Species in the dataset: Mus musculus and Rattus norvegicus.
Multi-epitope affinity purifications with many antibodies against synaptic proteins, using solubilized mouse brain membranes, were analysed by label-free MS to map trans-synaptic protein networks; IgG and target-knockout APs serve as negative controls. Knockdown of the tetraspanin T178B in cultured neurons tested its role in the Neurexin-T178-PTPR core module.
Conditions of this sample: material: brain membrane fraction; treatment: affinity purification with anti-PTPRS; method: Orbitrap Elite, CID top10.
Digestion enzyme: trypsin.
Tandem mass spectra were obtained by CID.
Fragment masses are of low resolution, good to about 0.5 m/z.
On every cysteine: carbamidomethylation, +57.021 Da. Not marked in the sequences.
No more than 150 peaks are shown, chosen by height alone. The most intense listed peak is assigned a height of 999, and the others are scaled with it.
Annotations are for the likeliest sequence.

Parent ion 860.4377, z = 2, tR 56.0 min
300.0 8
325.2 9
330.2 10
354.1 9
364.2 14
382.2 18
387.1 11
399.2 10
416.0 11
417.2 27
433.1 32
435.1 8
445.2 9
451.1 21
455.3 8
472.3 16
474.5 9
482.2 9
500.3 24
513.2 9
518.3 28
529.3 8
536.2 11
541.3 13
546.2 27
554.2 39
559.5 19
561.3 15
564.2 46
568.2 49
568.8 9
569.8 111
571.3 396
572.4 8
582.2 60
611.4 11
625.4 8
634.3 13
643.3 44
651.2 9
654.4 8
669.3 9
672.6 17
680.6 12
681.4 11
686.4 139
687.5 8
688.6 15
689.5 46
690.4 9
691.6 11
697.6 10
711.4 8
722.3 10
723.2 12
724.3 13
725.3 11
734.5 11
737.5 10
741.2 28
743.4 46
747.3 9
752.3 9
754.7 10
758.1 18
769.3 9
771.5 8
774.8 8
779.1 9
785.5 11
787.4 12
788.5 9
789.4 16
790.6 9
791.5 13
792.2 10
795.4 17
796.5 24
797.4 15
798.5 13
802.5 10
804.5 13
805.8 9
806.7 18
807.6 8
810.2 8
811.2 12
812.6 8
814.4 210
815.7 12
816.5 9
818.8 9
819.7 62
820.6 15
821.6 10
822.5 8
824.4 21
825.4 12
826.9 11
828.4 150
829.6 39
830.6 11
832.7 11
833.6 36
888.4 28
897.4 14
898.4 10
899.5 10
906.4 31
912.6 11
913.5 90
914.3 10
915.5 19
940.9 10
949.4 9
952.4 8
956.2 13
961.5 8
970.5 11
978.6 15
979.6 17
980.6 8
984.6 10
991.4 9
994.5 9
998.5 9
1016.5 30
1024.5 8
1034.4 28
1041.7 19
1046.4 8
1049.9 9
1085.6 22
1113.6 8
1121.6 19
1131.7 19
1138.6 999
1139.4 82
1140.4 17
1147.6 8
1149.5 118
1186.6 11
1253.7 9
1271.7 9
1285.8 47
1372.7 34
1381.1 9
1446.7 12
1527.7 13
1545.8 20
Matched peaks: 417.2 = b4-H2O | 564.2 = b5-H2O | 569.8 = y10(2+) | 571.3 = y5 | 572.4 = y5+i | 582.2 = b5 | 643.3 = y11(2+) | 686.4 = y6 | 687.5 = y6+i | 743.4 = y13(2+) | 796.5 = y7-H2O | 814.4 = y7 | 888.4 = b8-H2O | 906.4 = b8 | 913.5 = y8 | 914.3 = y8+i | 1016.5 = b9-H2O | 1034.4 = b9 | 1138.6 = y10 | 1149.5 = b10 | 1285.8 = y11 | 1372.7 = y12 | 1545.8 = b14
Leading candidate: FSLSM[Oxidation]PQVQDPSLVR
Conf.: 99%
Modified residues: oxidation on M5; Elemental formula: C75H122N20O24S; Calculated monoisotopic mass: 1718.8662 Da; Error: -3.1 ppm; Explained intensity: 57%; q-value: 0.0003; Measured neutral mass: 1718.861 Da; Residues whose order the peaks leave open: F1-S2, P6-Q7, P11-V14